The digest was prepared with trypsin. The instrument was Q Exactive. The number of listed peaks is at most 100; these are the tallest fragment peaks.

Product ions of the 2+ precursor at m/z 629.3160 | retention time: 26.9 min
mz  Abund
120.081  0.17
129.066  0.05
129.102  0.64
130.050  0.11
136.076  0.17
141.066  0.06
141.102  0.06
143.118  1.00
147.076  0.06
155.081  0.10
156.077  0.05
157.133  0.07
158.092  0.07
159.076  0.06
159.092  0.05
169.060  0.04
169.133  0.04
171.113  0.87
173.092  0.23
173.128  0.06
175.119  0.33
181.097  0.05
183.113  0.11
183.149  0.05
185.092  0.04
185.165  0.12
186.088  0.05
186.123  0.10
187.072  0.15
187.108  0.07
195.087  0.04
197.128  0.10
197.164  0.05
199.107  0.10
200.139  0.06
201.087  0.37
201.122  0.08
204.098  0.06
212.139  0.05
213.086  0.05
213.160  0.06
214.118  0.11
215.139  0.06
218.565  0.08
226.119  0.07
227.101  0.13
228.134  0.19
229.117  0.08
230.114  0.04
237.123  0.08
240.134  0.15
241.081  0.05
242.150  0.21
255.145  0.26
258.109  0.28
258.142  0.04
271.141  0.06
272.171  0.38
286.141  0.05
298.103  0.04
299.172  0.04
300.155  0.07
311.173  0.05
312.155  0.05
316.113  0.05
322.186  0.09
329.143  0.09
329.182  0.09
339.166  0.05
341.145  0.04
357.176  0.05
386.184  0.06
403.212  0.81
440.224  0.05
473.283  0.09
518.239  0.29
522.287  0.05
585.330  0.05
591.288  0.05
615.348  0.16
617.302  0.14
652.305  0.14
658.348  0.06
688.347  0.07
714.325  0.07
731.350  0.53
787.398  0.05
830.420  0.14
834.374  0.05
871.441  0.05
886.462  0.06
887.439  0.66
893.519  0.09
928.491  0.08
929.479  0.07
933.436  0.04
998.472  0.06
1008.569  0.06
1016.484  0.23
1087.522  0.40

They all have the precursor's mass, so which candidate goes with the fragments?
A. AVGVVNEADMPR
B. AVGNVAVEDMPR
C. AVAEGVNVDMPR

AVAEGVNVDMPR, listed as C.

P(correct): 99%
Fragment matches: a2 143.118; y1-NH3 158.092; int. EG-CO 159.076; int. EG-H2O 169.060; b2 171.113; int. AE-CO 173.092; y1 175.119; int. VN-CO 186.123; int. EG 187.072; int. AE 201.087; int. VN 214.118; b3 242.150; y2-NH3 255.145; int. AEG 258.109; int. GVN 271.141; y2 272.171; int. EGV 286.141; int. VAE 300.155; int. NVD 329.143; y6-H2O^2 357.176; y3-NH3 386.184; y3 403.212; y4 518.239; y5 617.302; y6-NH3 714.325; y6 731.350; y7 830.420; y8 887.439; y9-H2O 998.472; y9 1016.484; y10 1087.522